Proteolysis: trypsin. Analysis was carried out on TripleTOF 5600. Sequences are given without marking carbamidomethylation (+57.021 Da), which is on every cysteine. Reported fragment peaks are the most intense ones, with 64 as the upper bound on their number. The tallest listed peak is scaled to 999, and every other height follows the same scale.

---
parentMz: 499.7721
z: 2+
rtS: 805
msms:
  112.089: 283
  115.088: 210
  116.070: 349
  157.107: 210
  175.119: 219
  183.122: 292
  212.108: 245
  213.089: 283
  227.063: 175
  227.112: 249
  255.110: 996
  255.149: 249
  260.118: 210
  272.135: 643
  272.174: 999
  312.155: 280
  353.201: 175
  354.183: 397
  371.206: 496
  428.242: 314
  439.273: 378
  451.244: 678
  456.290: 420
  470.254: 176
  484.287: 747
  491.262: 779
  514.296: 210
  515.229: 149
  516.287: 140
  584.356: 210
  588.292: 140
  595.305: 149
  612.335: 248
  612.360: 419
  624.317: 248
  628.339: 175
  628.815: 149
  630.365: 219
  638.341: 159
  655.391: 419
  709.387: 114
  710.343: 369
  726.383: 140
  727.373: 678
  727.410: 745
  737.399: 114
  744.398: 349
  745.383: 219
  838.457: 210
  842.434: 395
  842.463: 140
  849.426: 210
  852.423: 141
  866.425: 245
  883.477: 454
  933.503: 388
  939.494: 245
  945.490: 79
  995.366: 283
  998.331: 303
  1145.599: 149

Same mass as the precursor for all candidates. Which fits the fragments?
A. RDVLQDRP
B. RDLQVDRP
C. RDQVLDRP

The answer is A. How many b and y ions match? 11 for A, 8 for B and 8 for C.

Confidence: high
Matched peaks:
- 112.09: imm(R-17)
- 116.07: y_1
- 255.11: b_2-17
- 255.15: y_2-17
- 272.14: b_2
- 272.17: y_2
- 354.18: b_3-17
- 371.21: b_3
- 456.29: a_4
- 484.29: b_4
- 491.26: prec-17^2
- 584.36: a_5
- 612.34: b_5
- 628.34: y_5
- 710.34: b_6-17
- 727.37: b_6
- 727.41: y_6
- 842.43: y_7
- 883.48: b_7